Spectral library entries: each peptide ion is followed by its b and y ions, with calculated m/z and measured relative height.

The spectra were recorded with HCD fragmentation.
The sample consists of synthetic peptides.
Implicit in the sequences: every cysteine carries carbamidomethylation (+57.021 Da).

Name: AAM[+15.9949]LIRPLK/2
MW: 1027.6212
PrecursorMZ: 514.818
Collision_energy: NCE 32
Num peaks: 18
143.081 33 b2
147.113 29 y1
260.197 2 y2
290.117 57 b3
336.697 7 b6^2
357.250 26 y3
370.263 7 y6^2
403.201 12 b4
443.781 75 y7^2
479.299 50 y8^2
513.351 48 y4
516.285 4 b5
626.435 80 y5
672.386 21 b6
739.519 100 y6
882.523 12 b8
886.554 27 y7
957.591 4 y8

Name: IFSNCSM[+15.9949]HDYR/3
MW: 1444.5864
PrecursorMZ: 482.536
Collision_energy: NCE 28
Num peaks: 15
175.119 10 y1
261.160 17 b2
338.182 81 y2
412.671 2 y6^2
453.209 8 y3
492.687 12 y7^2
549.708 21 y8^2
554.713 2 b9^2
590.268 13 y4
593.224 100 y9^2
666.758 73 y10^2
737.304 5 y5
824.336 14 y6
984.366 10 y7
1098.409 2 y8

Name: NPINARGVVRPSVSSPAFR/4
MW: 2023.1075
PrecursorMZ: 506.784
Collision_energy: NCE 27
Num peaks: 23
175.119 4 y1
212.103 4 b2
245.642 52 y4^2
289.158 9 y5^2
322.187 5 y2
325.187 4 b3
332.674 2 y6^2
393.224 11 y3
474.251 2 y9^2
483.276 3 b14^3
490.277 50 y4
505.623 3 y14^3
529.302 15 y15^3
567.317 77 y16^3
577.309 10 y5
601.836 7 y11^2
605.011 100 y17^3
637.362 98 y18^3
664.341 7 y6
679.881 8 y13^2
680.894 2 b13^2
767.926 1 b15^2
947.495 2 y9

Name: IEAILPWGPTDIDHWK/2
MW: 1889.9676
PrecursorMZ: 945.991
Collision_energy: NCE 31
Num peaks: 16
243.134 19 b2
314.171 100 b3
333.192 8 y2
427.255 50 b4
470.251 12 y3
540.339 3 b5
585.278 7 y4
627.799 3 y10^2
676.325 22 y11^2
698.362 9 y5
732.867 6 y12^2
1011.489 15 y8
1068.511 28 y9
1254.590 8 y10
1351.643 77 y11
1464.727 9 y12

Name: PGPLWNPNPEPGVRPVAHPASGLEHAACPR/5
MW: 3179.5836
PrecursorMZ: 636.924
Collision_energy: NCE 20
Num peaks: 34
155.081 4 b2
287.642 1 y5^2
356.171 5 y6^2
365.218 14 b4
422.540 27 y12^3
432.202 2 y3
503.239 7 y4
549.261 5 y10^2
551.298 26 b5
574.277 8 y5
584.780 2 y11^2
633.306 43 y12^2
639.336 7 b18^3
661.343 3 y19^3
665.341 30 b6
693.694 100 y20^3
695.366 2 b20^3
711.336 3 y6
724.376 4 b21^3
736.708 3 y21^3
743.383 2 b22^3
756.391 2 b14^2
762.393 2 b7
769.059 83 y22^3
807.073 3 y23^3
824.092 7 b24^3
835.415 3 y16^2
839.424 10 y24^3
854.452 2 b16^2
876.436 16 b8
877.438 10 y25^3
889.970 4 b17^2
958.500 14 b18^2
1102.532 7 b10

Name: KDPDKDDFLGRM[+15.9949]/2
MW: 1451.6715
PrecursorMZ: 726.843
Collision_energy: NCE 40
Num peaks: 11
166.053 100 y1
244.129 24 b2
341.182 10 b3
379.176 7 y3
456.209 12 b4
492.260 4 y4
605.282 8 y10^2
639.328 12 y5
754.355 6 y6
869.382 9 y7
997.477 7 y8

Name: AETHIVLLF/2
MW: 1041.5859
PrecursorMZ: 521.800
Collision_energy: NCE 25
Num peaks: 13
166.086 78 y1
201.087 1 b2
279.170 25 y2
326.177 1 b6^2
382.719 7 b7^2
392.254 2 y3
439.194 4 b4
439.261 3 b8^2
552.278 13 b5
651.346 29 b6
764.430 100 b7
842.513 1 y7
877.514 64 b8

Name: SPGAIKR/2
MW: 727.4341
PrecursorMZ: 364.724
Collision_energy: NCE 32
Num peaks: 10
175.119 85 y1
185.092 16 b2
242.114 7 b3
244.171 9 y4^2
272.682 7 y5^2
303.214 9 y2
321.208 80 y6^2
416.298 19 y3
544.357 100 y5
641.409 8 y6

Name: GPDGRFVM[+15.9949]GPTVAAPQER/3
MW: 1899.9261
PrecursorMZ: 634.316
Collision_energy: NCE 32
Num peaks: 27
155.081 12 b2
175.119 21 y1
265.140 13 y4^2
270.108 4 b3
300.659 3 y5^2
304.162 3 y2
432.220 4 y3
438.705 3 b8^2
467.216 6 b9^2
483.231 5 b5
484.762 3 y9^2
515.742 5 b10^2
529.273 67 y4
566.266 13 b11^2
600.310 45 y5
615.800 4 b12^2
630.299 6 b6
671.347 100 y6
729.368 18 b7
770.416 27 y7
871.463 16 y8
873.933 6 y16^2
876.403 20 b8
933.425 17 b9
968.516 7 y9
1025.537 13 y10
1131.525 3 b11

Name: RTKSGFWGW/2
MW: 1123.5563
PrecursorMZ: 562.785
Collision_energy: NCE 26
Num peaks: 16
205.097 38 y1
258.156 5 b2
262.119 65 y2
339.190 2 b6^2
386.251 14 b3
432.230 100 b7^2
448.198 32 y3
460.741 94 b8^2
473.283 7 b4
530.305 11 b5
677.373 65 b6
739.320 4 y6
863.452 70 b7
867.415 2 y7
920.474 48 b8
968.462 3 y8